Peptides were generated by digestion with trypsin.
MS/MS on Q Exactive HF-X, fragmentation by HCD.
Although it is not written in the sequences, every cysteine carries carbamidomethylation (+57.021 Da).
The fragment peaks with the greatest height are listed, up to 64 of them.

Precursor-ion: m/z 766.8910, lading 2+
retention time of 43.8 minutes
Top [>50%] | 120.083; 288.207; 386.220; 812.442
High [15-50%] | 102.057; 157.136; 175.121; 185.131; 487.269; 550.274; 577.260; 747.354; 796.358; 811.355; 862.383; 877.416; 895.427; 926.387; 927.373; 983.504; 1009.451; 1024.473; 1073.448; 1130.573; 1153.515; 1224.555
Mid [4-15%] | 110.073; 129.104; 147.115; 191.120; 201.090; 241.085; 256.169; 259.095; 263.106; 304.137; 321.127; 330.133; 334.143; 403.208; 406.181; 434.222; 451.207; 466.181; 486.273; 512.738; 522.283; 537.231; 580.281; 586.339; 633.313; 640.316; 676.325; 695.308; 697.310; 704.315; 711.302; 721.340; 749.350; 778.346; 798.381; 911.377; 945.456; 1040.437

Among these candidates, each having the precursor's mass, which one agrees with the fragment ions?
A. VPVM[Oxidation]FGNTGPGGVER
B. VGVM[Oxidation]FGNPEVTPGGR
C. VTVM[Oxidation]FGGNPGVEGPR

Answer: B
Matches among the b and y ions: 1 for A, 11 for B and 1 for C.

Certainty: 99%
Labelled peaks:
- immonium F, 120.083
- y8, 812.442
- y4, 386.220
- y1, 175.121
- y5, 487.269
- immonium E, 102.057
- y10, 983.504
- y11, 1130.573
- b5, 550.274
- b3, 256.169
- b4, 403.208
- b7, 721.340
- y6, 586.339
- int GVM[Oxidation], 304.137
- a2, 129.104
- b7-NH3, 704.315
- int M[Oxidation]FGN, 466.181
- a5, 522.283
- int GVM[Oxidation]F, 451.207